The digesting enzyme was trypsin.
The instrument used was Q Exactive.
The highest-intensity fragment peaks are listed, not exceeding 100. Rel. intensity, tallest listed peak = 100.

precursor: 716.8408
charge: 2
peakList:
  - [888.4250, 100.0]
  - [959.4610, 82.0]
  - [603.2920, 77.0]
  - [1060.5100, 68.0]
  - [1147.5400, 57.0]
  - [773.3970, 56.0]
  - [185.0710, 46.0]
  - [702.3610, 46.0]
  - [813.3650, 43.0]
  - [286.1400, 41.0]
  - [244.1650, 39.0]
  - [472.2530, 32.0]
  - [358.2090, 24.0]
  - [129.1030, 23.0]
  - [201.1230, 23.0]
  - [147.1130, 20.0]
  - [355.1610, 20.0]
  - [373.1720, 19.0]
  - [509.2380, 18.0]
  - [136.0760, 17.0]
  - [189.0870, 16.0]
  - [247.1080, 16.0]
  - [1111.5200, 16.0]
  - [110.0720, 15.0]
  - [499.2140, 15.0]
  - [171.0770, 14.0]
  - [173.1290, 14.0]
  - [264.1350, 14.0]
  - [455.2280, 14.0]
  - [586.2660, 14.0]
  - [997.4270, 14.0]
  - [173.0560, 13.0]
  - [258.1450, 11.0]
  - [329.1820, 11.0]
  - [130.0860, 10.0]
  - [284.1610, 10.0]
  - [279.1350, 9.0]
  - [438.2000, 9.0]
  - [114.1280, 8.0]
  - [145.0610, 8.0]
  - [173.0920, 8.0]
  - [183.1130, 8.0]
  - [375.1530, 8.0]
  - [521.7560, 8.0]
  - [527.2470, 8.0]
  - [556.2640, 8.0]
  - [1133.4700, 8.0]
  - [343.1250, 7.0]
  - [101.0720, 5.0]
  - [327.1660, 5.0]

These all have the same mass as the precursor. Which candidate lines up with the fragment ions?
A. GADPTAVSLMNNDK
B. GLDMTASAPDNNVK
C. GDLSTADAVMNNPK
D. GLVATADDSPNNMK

C, peptide GDLSTADAVMNNPK. Ion types: b and y; matched: 1 for A, 3 for B, 14 for C and 2 for D.

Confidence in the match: very strong
Peak identities: y8 = 888.4250, y9 = 959.4610, y5 = 603.2920, y10 = 1060.5100, y11 = 1147.5400, y7 = 773.3970, y6 = 702.3610, b3 = 286.1400, y2 = 244.1650, y4 = 472.2530, y3 = 358.2090, y1-H2O = 129.1030, int LS = 201.1230, y1 = 147.1130, b4-H2O = 355.1610, b4 = 373.1720, int ST = 189.0870, int ST-H2O = 171.0770, int LS-CO = 173.1290, y4-NH3 = 455.2280, y5-NH3 = 586.2660, b2 = 173.0560, a3 = 258.1450, y1-NH3 = 130.0860, a2 = 145.0610, int TA = 173.0920, int LS-H2O = 183.1130, int STAD = 375.1530, y10-H2O++ = 521.7560, b6-H2O = 527.2470